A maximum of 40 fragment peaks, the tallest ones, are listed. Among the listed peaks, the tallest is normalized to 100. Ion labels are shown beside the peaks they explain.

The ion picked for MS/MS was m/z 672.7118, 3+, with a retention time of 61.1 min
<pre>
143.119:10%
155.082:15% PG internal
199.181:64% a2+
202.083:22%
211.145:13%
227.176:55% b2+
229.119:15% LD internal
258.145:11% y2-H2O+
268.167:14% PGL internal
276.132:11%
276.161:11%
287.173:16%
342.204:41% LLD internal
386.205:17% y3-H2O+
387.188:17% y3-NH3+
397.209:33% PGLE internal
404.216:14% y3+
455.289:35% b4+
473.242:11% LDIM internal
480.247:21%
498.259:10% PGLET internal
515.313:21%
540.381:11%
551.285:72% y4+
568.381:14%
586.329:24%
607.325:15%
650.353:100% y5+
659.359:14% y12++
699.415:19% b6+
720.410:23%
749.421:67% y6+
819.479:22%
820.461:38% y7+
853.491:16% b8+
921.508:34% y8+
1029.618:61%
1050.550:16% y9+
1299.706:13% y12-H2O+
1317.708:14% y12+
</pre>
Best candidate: LLLDIMPGLETAVVFQEK, 0.98
Modified residues: none
Molecular formula: C93H154N20O27S
Theoretical neutral mass: 2015.1013 Da
Precursor mass error: +6.1 ppm
Protein: DDB1- and CUL4-associated factor 1 (DCAF1, Q9Y4B6)
Protein positions: 108-125
Taxon: Homo sapiens

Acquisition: The sample was taken from Homo sapiens. The protein sample was treated with trypsin for digestion. MS/MS fragmentation: HCD.